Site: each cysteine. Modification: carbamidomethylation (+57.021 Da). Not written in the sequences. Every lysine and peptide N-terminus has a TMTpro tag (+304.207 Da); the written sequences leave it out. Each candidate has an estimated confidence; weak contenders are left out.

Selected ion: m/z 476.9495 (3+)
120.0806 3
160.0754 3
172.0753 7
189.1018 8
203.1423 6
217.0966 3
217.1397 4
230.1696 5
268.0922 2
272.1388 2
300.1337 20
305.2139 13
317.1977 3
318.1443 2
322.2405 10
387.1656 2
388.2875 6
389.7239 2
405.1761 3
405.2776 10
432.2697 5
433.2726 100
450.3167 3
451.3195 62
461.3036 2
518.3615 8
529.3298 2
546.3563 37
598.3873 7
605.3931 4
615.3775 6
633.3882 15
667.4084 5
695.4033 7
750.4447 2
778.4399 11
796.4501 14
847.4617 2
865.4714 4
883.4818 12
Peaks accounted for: {"451.3195": "y1+ +K", "598.3873": "y2+ +F", "667.4084": "y3+ +S(-h2o)", "796.4501": "y4+ +E", "883.4818": "y5+ +S", "433.2726": "b1+ +Q", "546.3563": "b2+ +L", "633.3882": "b3+ +S", "778.4399": "y4-H2O+", "389.7239": "y4-H2O++", "865.4714": "y5-H2O+", "529.3298": "b2-NH3+", "615.3775": "b3-H2O+", "405.2776": "a1+", "518.3615": "a2+", "605.3931": "a3+", "189.1018": "internal-S(-h2o)F-CO", "217.0966": "internal-S(-h2o)F", "120.0806": "immonium F", "305.2139": "intact tag"}
Likeliest peptide: QLSES(-h2o)FK - fairly high
PTMs: dehydration on S5; Molecular formula: C53[13C]14H107N11[15N]4O18; Monoisotopic mass: 1427.8270 Da; Precursor mass error: -0.2 ppm; Bond coverage: 6 of 6; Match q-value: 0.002; Protein match: FACT complex subunit SSRP1 (SSRP1, Q08945); Taxon: Homo sapiens

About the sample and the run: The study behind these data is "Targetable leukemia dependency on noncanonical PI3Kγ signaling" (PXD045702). The analysed material came from Homo sapiens. Experimental condition: extract: phosphopeptide enrichment (Fe-NTA). Enzymatic digestion was performed using trypsin. Fragmentation was carried out by HCD, with Orbitrap Fusion Lumos as the instrument.